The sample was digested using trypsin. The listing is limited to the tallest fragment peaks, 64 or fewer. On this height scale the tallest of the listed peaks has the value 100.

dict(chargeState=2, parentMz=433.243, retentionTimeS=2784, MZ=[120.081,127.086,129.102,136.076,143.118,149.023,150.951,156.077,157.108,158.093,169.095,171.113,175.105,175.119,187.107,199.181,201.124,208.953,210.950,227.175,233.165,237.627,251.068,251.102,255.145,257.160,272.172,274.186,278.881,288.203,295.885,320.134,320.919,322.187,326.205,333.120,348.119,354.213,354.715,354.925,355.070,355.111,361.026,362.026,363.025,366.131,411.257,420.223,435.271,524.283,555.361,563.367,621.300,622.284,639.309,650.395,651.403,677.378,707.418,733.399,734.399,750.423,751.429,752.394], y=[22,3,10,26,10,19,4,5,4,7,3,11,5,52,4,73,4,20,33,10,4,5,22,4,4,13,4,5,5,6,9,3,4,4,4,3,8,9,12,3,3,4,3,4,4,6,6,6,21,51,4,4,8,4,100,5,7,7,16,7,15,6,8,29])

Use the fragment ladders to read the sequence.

With a charge of 2+, the precursor at m/z 433.243 amounts to 864.471 Da as a neutral molecule.

y ladder, starting at 19.018 for water plus a proton, read from the C-terminus:
y1 175.119: +156.101 = R
y2 274.186: +99.067 = V
y4 524.283: +250.097 = maybe C + F, or S + Y; order not shown
y5 639.309: +115.026 = D
y6 752.394: +113.085 = L/I
Spacing between the final y ion and MH+: 113.08 = L/I

Result: LLD[gap 250.097]VR, incomplete where a mass is shown. L is written for L/I.

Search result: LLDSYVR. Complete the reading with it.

250.097 = SY (calculated 250.095)
Peptide mass: 864.471 Da (calculated).

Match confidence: 98%
Fragment annotation:
175.119 y1
274.186 y2
524.283 y4
639.309 y5
752.394 y6
227.175 b2
157.108 y1-H2O
158.093 y1-NH3
257.160 y2-NH3
420.223 y3-NH3
621.300 y5-H2O
622.284 y5-NH3
199.181 a2
251.102 int. SY
348.119 int. DSY-H2O
366.131 int. DSY
136.076 Y immonium